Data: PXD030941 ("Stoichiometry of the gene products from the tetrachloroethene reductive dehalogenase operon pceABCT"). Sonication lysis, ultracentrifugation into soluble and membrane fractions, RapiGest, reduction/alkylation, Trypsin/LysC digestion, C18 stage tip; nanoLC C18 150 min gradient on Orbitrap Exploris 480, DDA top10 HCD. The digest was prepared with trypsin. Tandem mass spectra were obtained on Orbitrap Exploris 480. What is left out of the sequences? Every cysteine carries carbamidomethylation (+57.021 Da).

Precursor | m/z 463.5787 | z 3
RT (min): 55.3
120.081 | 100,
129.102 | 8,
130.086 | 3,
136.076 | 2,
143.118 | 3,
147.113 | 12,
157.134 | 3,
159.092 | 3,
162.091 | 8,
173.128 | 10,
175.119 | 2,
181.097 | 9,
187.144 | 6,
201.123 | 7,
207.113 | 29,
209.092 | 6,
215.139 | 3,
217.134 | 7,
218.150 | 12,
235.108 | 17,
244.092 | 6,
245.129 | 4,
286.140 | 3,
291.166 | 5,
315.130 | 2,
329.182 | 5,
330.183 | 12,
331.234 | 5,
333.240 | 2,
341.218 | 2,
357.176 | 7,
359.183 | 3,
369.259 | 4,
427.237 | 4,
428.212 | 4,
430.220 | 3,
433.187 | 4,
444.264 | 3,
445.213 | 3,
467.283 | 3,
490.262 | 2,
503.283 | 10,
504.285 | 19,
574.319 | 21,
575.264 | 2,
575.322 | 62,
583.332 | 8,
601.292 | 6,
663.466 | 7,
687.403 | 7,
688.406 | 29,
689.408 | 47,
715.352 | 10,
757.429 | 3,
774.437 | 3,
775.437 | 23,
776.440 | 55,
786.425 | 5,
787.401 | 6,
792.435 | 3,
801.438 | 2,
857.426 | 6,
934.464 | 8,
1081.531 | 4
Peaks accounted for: y1 +R (175.119) | b2 +TL (215.139) | a2 (187.144) | immonium Y (136.076)
Likeliest peptide: TLLTEQLDHYR
P(correct): 35%
Neutral mass: 1387.714 Da